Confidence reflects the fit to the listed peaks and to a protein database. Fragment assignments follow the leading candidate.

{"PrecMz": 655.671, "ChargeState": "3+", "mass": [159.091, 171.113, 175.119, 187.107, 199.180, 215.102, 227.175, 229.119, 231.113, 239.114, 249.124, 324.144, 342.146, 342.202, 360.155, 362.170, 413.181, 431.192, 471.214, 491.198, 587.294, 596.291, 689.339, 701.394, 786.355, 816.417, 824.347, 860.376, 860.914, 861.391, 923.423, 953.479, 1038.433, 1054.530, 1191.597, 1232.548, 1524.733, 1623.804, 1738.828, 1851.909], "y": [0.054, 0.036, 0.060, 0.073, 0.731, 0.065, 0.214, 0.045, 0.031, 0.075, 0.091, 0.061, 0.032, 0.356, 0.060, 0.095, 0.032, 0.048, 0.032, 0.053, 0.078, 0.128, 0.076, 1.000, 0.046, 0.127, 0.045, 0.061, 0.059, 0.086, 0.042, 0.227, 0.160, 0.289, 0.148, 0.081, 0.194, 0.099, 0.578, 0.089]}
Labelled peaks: 701.394 is y6, 199.180 is a2, 1738.828 is y14, 342.202 is b3, 1054.530 is y9, 953.479 is y8, 227.175 is b2, 1524.733 is y12, 1191.597 is y10, 596.291 is y10²⁺, 816.417 is y7, 1623.804 is y13, 362.170 is int DVF, 1851.909 is y15, 587.294 is y10-H2O²⁺, 689.339 is y11²⁺, 239.114 is int HT, 187.107 is int DV-CO, 215.102 is int DV, 324.144 is int WH, 175.119 is y1, 860.914 is y14-H2O²⁺, 159.091 is imm. W, 491.198 is int HTHD, 229.119 is int LD, 471.214 is int FWH
Rank 1: LLDVFWHTHDPTTLNR, probability 0.99
Elemental formula: C90H133N25O25 | Explained intensity: 85% | Protein: Peptide methionine sulfoxide reductase MsrA (msrA, A0A060HLH1) | Protein positions: 71-86

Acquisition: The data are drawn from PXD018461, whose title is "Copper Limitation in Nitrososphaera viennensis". The sample comes from Nitrososphaera viennensis EN76. Recorded for this sample: strain: EN76; material: cells; treatment: copper limitation (TETA chelator); time: 13 days; extract: TRIzol protein extract. Proteolysis: trypsin. The mass spectrometer was Q Exactive Plus. The peak lists were processed by MaxQuant, which moves fragments of known charge to their 1+ m/z.